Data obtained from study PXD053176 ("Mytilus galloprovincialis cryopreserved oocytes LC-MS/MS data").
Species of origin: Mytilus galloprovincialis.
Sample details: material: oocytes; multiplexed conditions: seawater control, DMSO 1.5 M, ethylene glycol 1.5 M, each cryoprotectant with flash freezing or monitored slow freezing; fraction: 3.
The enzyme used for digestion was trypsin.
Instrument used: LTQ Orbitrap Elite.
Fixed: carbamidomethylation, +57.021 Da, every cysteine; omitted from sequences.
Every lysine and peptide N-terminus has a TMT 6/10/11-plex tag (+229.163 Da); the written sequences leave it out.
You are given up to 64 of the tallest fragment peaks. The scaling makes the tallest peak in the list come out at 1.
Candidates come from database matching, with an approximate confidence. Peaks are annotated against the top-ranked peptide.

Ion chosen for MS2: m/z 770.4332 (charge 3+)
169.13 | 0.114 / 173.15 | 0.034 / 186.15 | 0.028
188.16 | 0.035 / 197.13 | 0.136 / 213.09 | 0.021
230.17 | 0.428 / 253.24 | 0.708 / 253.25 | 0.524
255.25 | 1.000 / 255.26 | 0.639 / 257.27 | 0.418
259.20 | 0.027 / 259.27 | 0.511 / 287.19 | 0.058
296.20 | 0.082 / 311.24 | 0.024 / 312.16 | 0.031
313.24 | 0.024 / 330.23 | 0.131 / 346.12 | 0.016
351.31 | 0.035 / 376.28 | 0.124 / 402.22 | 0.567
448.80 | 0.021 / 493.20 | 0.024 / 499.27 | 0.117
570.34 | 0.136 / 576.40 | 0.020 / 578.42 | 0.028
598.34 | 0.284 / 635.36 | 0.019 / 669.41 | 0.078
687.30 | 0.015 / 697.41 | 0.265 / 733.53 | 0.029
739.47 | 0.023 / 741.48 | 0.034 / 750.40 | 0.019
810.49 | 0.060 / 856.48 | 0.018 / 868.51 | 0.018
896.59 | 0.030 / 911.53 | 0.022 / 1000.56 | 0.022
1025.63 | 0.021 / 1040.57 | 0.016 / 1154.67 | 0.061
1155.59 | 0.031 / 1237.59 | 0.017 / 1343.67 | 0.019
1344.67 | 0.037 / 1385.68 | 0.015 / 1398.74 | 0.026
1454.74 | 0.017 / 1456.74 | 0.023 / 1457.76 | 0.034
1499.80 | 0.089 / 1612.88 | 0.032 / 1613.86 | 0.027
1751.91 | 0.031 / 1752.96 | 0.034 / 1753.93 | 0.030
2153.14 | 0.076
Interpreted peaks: y1 +K 376.28 | y2 +K 733.53 | y3 +Y 896.59 | y3++ 448.80 | y4 +E 1025.63 | y5 +E 1154.67 | y6++ +D 635.36 | y7 +E 1398.74 | y8 +T 1499.80 | y8++ 750.40 | y9 +I 1612.88 | y10++ +V 856.48 | b1 +G 287.19 | b2 +D 402.22 | b3 +P 499.27 | b4 +V 598.34 | b5 +V 697.41 | b6 +I 810.49 | b7 +T 911.53 | b8 +E 1040.57 | b9 +D 1155.59 | a1 259.20 | a4 570.34 | a5 669.41 | internal PVV 296.20 | internal DPV 312.16 | internal TED 346.12 | tag ion 230.17
Proposed sequence: GDPVVITEDEEYKK
Chance of being right: 0.99
Could also be: none found
Molecular formula: C95[13C]12H172N19[15N]3O33; Theoretical neutral mass: 2308.2771 Da; Backbone bonds with an ion: 13 of 13; Order not shown by the fragments: none